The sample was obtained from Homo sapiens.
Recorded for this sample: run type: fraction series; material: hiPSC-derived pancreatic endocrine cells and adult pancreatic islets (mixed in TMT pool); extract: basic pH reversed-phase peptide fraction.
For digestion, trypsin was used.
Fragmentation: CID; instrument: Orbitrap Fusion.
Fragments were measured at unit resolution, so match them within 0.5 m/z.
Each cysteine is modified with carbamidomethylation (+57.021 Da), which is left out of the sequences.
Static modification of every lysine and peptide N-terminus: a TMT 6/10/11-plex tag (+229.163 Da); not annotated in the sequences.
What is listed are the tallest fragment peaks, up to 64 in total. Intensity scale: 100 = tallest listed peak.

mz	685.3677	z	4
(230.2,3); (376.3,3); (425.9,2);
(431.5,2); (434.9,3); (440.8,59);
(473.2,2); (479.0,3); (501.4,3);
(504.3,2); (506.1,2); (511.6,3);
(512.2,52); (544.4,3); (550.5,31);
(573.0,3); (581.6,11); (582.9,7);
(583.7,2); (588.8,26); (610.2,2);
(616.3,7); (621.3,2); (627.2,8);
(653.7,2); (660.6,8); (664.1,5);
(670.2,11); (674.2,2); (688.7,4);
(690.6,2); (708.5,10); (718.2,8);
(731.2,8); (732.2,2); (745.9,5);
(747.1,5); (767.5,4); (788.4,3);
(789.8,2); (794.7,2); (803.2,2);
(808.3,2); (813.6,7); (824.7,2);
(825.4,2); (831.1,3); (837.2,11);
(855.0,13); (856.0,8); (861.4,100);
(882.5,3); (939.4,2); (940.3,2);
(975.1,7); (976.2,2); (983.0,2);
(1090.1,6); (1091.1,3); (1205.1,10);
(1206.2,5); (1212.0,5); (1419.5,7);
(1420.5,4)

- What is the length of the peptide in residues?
  Residue count: 16.

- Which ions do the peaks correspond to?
  376.3 is y1, 473.2 is a3, 504.3 is y2, 550.5 is y8+++, 588.8 is y9+++, 616.3 is b4, 627.2 is y10+++, 670.2 is y11+++, 708.5 is y12+++, 731.2 is b5, 732.2 is b5 iso1, 767.5 is y7++, 824.7 is y8++, 861.4 is y3, 882.5 is y9++, 939.4 is b13++, 975.1 is b7, 976.2 is b7 iso1, 1090.1 is b8, 1091.1 is b8 iso1, 1205.1 is b9, 1206.2 is b9 iso1, 1419.5 is b11, 1420.5 is b11 iso1

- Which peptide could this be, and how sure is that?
  AAEDDEDDDVDTKKQK, 0.99

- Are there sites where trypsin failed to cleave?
  Yes, 2: after K13 and K14.